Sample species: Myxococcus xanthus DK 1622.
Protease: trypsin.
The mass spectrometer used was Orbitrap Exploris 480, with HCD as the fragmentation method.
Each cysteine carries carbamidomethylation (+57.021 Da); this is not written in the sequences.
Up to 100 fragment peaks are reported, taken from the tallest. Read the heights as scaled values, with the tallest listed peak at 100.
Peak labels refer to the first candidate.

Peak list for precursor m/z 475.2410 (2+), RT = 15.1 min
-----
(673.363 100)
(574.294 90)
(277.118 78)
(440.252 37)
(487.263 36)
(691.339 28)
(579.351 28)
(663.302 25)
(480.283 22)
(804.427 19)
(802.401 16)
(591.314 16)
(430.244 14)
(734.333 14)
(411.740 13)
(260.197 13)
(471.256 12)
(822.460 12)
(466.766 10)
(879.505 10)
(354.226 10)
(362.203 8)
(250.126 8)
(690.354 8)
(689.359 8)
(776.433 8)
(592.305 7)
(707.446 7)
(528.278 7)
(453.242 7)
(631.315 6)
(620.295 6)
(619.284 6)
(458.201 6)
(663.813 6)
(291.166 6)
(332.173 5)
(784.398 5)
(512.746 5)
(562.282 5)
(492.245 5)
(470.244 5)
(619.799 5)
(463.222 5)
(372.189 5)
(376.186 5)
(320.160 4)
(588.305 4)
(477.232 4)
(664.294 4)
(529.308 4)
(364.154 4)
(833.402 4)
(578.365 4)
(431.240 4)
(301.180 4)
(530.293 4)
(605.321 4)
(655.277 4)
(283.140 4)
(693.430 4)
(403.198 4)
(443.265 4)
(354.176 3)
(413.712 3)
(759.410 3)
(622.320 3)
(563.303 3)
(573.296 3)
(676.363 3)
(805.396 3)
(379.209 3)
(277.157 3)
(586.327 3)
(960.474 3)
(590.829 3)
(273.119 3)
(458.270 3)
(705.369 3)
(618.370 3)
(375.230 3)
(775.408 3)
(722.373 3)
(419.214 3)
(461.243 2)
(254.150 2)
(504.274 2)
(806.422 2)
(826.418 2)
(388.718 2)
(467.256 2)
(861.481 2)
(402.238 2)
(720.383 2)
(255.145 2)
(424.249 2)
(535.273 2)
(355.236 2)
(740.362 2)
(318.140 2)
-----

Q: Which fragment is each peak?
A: 430.244 is y4, 487.263 is y5 +G, 574.294 is y6 +S, 673.363 is y7 +V, 802.401 is y8 +E, 277.118 is b2 +FE, 376.186 is b3 +V, 463.222 is b4 +S, 784.398 is y8-H2O

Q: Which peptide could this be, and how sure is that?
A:
1. FEVSGPASR (high, 99%)

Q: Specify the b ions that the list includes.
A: b2, b3 and b4.